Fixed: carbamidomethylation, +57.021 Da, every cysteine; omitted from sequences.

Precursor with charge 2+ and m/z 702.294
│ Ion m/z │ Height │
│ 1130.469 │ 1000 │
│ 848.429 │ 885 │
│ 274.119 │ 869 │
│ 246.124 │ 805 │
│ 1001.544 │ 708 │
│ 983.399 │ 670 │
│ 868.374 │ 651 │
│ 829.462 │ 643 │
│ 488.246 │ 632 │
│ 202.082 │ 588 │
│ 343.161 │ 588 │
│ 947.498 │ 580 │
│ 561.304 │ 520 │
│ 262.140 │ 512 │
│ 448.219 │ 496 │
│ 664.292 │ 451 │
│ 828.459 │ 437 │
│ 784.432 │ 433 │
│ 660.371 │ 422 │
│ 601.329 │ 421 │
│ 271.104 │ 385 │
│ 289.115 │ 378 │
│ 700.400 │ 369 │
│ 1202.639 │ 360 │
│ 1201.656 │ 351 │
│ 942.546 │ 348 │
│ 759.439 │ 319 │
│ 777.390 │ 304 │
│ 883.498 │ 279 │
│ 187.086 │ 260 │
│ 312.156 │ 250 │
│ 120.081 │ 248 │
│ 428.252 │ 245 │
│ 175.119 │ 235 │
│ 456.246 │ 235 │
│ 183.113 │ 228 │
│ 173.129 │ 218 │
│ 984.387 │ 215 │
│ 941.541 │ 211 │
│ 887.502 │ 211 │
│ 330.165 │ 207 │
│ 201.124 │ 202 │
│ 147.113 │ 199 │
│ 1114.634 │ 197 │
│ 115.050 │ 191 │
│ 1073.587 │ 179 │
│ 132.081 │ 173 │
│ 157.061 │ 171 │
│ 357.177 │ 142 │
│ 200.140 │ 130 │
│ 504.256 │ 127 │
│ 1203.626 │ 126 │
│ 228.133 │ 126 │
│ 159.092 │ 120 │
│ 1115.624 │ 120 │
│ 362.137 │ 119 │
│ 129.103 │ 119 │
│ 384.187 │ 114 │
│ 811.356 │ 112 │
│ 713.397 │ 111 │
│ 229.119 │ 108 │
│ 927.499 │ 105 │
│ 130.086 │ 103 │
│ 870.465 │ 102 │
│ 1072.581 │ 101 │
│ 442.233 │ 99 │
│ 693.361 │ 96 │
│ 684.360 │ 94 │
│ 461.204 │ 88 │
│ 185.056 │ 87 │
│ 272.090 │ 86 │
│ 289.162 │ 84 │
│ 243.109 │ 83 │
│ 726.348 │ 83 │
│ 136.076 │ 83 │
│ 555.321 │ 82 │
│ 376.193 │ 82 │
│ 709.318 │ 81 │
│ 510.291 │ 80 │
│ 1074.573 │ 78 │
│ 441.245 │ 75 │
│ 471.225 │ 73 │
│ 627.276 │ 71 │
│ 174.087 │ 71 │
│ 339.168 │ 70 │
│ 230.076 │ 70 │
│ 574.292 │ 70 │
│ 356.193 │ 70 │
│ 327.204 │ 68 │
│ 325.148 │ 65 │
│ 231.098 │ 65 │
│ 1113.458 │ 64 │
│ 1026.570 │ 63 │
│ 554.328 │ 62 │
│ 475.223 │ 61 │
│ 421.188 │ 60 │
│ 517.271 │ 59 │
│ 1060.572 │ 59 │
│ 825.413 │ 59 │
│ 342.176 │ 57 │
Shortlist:
1) SWFDGFCQSNR - 99%
Calculated mass: 1402.5724 Da | Share of listed intensity explained: 23% | Backbone bonds with an ion: 9 of 10 | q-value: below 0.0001 | Protein's organism: Scophthalmus maximus | Neutral mass: 1402.573 Da | Stretches of unproven order: S1-W2
Annotated peaks: 120.08 F immonium, 159.09 W immonium, 175.12 y1, 246.12 a2, 274.12 b2, 289.16 y2, 376.19 y3, 421.19 b3, 504.26 y4, 664.29 y5, 811.36 y6, 868.37 y7, 983.40 y8, 1130.47 y9
Looks chimeric with: VTEMLQVLPSER, 2+, precursor 701.38. Ions: 201.12 b2, 330.17 b3, 461.20 b4, 488.25 y4, 574.29 b5, 601.33 y5, 700.40 y6, 828.46 y7, 941.54 y8, 1072.58 y9

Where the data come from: This sample is of Scophthalmus maximus origin. Sample conditions: material: liver lipid droplets; time: 48 hours post-injection; treatment: PBS injection (control). The digest was prepared with trypsin. MS instrument: Q Exactive HF | fragmentation: HCD.